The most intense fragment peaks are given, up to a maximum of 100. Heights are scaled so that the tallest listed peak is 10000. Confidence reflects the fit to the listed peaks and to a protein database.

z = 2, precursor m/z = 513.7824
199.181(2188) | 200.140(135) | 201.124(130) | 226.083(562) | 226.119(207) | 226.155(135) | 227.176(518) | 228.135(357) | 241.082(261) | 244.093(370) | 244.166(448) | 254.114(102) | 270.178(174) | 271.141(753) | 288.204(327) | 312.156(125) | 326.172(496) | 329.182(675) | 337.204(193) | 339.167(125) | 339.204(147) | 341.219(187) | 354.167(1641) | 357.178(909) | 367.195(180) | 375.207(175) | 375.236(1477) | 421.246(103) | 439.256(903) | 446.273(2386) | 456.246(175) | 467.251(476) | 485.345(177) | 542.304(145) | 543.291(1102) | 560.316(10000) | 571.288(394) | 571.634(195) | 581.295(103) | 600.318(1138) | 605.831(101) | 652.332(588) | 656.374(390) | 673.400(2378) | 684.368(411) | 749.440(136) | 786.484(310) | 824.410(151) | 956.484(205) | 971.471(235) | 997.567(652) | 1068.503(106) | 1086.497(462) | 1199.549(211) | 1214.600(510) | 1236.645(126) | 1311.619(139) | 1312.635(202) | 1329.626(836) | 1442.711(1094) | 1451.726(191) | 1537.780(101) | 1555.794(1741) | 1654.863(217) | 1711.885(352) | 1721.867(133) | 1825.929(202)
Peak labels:
- 199.181: int LI-CO
- 200.140: int IN-CO
- 201.124: int SI
- 227.176: int LI
- 228.135: int IN
- 241.082: b(2)
- 288.204: y(2)
- 326.172: a(3)
- 337.204: y(6)²⁺
- 341.219: int LIN
- 354.167: b(3)
- 375.236: y(3)
- 439.256: a(4)
- 446.273: y(4)
- 467.251: b(4)
- 542.304: y(5)-H2O
- 543.291: y(5)-NH3
- 560.316: y(5)
- 581.295: b(5)
- 652.332: b(6)
- 656.374: y(6)-NH3
- 673.400: y(6)
- 786.484: y(7)
Top candidate: [Gln->pyro-Glu]-QELINASIR
Certainty: 99%
Share of listed intensity explained: 63% | Bonds covered: 6 of 8 | Protein: Acetyl-CoA carboxylase (ACC1, Q00955) | Organism: Saccharomyces cerevisiae | Measured neutral mass: 1025.550 Da | Order not fixed by the main ion series: Q1-E2, I8-R9

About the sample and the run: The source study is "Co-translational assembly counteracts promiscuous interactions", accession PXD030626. Material from Saccharomyces cerevisiae was analysed. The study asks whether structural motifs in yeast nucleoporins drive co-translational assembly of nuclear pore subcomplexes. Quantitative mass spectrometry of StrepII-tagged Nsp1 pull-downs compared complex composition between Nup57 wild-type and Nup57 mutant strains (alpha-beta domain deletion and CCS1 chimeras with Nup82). Sample conditions: material: affinity pull-down eluate. The digestion used trypsin. The peptides were measured on Orbitrap Fusion Lumos. The peak lists were processed by MaxQuant, which moves fragments of known charge to their 1+ m/z.